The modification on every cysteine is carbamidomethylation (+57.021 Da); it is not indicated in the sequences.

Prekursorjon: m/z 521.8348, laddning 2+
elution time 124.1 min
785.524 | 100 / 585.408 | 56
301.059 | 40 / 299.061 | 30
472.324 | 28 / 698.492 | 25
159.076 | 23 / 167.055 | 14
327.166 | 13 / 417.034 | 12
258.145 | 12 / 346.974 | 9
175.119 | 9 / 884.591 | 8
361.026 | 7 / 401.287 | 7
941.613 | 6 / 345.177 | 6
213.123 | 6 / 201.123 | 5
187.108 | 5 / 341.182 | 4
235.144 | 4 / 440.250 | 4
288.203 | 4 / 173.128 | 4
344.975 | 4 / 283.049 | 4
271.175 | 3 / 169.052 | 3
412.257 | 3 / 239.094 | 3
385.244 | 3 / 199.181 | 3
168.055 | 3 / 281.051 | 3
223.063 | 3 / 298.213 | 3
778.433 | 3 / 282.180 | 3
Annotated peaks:
y1 +R	175.119
y2 +I	288.203
y3 +I	401.287
y4 +A	472.324
y5 +I	585.408
y6 +I	698.492
y7 +S	785.524
y8 +V	884.591
y9 +G	941.613
b2 +TG	159.076
b3 +V	258.145
b4 +S	345.177
y2-NH3	271.175
b4-H2O	327.166
b5-H2O	440.250
internal SI-CO	173.128
internal VS	187.108
internal SI	201.123
internal IIA	298.213
internal SIIA	385.244
Possible sequences:
  TGVSIIAIIR | 99%
Matched intensity: 67%
Bond coverage: 9 of 9
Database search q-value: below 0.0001
Organism: Aquifex aeolicus
Neutral mass: 1041.655 Da
Order not shown by the fragments: none

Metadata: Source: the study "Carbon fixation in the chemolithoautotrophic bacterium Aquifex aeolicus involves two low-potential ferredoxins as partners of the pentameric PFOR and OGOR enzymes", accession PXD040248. The sample material stems from Aquifex aeolicus. Sample details: strain: VF5; material: cells; medium: SME mineral medium with thiosulfate under H2/CO2; time: late exponential phase; extract: total protein extract (5% SDS), S-Trap digestion. Cleaved with trypsin. Mass spectrometer Q Exactive, fragmentation HCD.